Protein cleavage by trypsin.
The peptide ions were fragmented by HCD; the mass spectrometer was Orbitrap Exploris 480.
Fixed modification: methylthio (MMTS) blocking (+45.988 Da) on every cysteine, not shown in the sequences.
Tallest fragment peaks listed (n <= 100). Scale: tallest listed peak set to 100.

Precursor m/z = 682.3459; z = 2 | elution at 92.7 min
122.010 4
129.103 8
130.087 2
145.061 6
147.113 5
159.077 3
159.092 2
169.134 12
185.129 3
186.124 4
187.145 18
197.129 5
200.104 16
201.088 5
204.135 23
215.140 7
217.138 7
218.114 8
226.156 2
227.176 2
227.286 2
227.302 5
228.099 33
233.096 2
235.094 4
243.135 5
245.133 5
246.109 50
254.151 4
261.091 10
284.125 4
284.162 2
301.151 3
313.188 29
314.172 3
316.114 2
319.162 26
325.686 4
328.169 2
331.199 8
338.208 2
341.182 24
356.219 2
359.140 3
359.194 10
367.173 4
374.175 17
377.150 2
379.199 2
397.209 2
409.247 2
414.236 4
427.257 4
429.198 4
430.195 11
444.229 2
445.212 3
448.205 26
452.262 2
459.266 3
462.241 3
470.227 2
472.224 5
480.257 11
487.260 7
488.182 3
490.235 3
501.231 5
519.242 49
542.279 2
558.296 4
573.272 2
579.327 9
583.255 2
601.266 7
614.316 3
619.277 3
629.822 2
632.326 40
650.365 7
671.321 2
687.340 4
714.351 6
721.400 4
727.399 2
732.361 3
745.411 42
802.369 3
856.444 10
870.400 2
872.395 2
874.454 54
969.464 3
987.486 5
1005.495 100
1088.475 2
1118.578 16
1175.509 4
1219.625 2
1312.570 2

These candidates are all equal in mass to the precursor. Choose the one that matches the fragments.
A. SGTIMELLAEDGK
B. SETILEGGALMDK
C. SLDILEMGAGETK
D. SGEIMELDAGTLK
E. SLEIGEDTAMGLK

A, peptide SGTIMELLAEDGK. Matched b and y ions by option: 17 for A, 1 for B, 2 for C, 3 for D and 1 for E.

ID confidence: 90%
Ion assignments: 147.113 = y_1 | 204.135 = y_2 | 319.162 = y_3 | 448.205 = y_4 | 519.242 = y_5 | 632.326 = y_6 | 745.411 = y_7 | 874.454 = y_8 | 1005.495 = y_9 | 1118.578 = y_10 | 1219.625 = y_11 | 145.061 = b_2 | 246.109 = b_3 | 359.194 = b_4 | 490.235 = b_5 | 619.277 = b_6 | 732.361 = b_7 | 129.103 = y_1-H2O | 130.087 = y_1-NH3 | 186.124 = y_2-H2O | 301.151 = y_3-H2O | 430.195 = y_4-H2O | 501.231 = y_5-H2O | 614.316 = y_6-H2O | 727.399 = y_7-H2O | 856.444 = y_8-H2O | 987.486 = y_9-H2O | 629.822 = y_12-H2O(2+) | 228.099 = b_3-H2O | 341.182 = b_4-H2O | 472.224 = b_5-H2O | 601.266 = b_6-H2O | 714.351 = b_7-H2O | 218.114 = a_3 | 331.199 = a_4 | 462.241 = a_5 | 159.077 = int(GT) | 185.129 = int(LA) | 187.145 = int(TI-CO) | 197.129 = int(TI-H2O) | 201.088 = int(AE) | 215.140 = int(TI) | 217.138 = int(IM-CO) | 227.176 = int(LL) | 233.096 = int(ME-CO) | 243.135 = int(EL) | 245.133 = int(IM) | 261.091 = int(ME) | 314.172 = int(LAE) | 316.114 = int(AED) | 338.208 = int(ELL-H2O) | 356.219 = int(ELL) | 374.175 = int(IME) | 427.257 = int(ELLA) | 429.198 = int(LAED) | 487.260 = int(IMEL)